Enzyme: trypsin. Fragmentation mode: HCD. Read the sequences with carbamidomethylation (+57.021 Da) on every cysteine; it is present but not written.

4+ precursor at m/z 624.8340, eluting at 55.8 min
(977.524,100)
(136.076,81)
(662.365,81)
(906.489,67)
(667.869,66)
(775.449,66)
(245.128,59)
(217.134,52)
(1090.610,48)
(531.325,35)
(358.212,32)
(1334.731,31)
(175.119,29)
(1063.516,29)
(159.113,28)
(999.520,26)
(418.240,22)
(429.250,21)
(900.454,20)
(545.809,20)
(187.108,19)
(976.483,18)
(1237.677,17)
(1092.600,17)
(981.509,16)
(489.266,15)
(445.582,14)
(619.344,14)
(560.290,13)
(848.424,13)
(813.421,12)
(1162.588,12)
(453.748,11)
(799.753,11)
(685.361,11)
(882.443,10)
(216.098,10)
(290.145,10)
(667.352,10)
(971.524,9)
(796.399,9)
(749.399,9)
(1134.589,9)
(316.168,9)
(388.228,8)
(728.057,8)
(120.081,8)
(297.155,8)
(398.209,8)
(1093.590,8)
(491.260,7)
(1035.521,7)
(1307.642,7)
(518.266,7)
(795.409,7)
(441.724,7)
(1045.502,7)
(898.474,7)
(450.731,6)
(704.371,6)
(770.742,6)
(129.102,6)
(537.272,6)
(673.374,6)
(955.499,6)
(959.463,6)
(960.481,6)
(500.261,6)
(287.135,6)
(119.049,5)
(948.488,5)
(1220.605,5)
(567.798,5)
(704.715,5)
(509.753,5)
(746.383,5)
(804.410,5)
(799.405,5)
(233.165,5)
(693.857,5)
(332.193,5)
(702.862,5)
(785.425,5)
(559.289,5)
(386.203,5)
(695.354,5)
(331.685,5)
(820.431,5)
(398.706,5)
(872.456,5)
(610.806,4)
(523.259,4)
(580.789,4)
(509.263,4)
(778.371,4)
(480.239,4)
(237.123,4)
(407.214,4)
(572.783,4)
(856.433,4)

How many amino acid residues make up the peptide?
It has 21 residues.

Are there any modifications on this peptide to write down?
The answer is no.

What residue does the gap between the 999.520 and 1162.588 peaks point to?
Measured gap 163.068 versus residue mass 163.063: a match to tyrosine (Y).

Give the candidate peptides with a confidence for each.
VSQALRENTYPFLAMIMLKDR (confidence 0.99)

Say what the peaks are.
175.119 is y1 +R | 290.145 is y2 +D | 418.240 is y3 +K | 531.325 is y4 +L | 662.365 is y5 +M | 331.685 is y5^2 | 775.449 is y6 +I | 388.228 is y6^2 | 906.489 is y7 +M | 453.748 is y7^2 | 977.524 is y8 +A | 489.266 is y8^2 | 1090.610 is y9 +L | 545.809 is y9^2 | 1237.677 is y10 +F | 619.344 is y10^2 | 1334.731 is y11 +P | 667.869 is y11^2 | 445.582 is y11^3 | 749.399 is y12^2 +Y | 704.371 is y17^3 | 728.057 is y18^3 +A | 770.742 is y19^3 +Q | 799.753 is y20^3 +S | 187.108 is b2 +VS | 386.203 is b4 +QA | 898.474 is b8 | 999.520 is b9 +T | 500.261 is b9^2 | 1162.588 is b10 +Y | 297.155 is b3-H2O | 981.509 is b9-H2O | 491.260 is b9-H2O^2 | 159.113 is a2 | 971.524 is a9 | 1134.589 is a10 | 216.098 is internal-SQ | 217.134 is internal-PF-CO | 245.128 is internal-PF | 287.135 is internal-SQA | 316.168 is internal-LAM | 358.212 is internal-PFL | 429.250 is internal-PFLA | 560.290 is internal-PFLAM | 673.374 is internal-PFLAMI | 120.081 is F immonium | 136.076 is Y immonium

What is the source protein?
FAS-associated factor 2 (FAF2, Q96CS3), residues 221 to 241.

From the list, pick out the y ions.
y1, y2, y3, y4, y5, y6, y7, y8, y9, y10, y11, y12, y17, y18, y19 and y20.

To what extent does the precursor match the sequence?
Theory gives m/z 624.8330; the error is then +1.6 ppm.